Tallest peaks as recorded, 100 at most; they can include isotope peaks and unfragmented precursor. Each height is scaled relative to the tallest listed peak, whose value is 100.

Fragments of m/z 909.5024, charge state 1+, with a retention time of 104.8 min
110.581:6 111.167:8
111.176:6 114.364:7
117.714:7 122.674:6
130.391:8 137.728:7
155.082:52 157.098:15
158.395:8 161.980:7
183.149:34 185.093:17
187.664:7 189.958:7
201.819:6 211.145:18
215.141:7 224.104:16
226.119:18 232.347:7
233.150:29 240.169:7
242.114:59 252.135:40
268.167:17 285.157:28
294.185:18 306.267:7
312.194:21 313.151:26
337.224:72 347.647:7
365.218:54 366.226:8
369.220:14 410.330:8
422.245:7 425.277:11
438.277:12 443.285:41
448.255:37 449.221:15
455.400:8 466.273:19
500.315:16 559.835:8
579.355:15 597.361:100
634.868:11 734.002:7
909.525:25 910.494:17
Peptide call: SPGAPGPLTL, very strong, 99%
Elemental formula: C41H68N10O13; Matched intensity: 51%; Protein: Zyxin (ZYX, Q15942); Location: 344-353; Measured neutral mass: 908.495 Da
Annotation: y2 233.150, y4 443.285, y5 500.315, y6 597.361, b2 185.093, b3 242.114, b4 313.151, y2-H2O 215.141, y4-H2O 425.277, y6-H2O 579.355, b6-H2O 449.221, a2 157.098, a4 285.157, internal-PGA 226.119, internal-PGP 252.135, internal-GPL 268.167, internal-PLT 312.194, internal-PGPL 365.218

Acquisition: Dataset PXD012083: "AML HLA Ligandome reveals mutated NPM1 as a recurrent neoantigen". organism=Homo sapiens. Data were acquired on peptides that had not been treated with a protease. MS/MS fragmentation: HCD.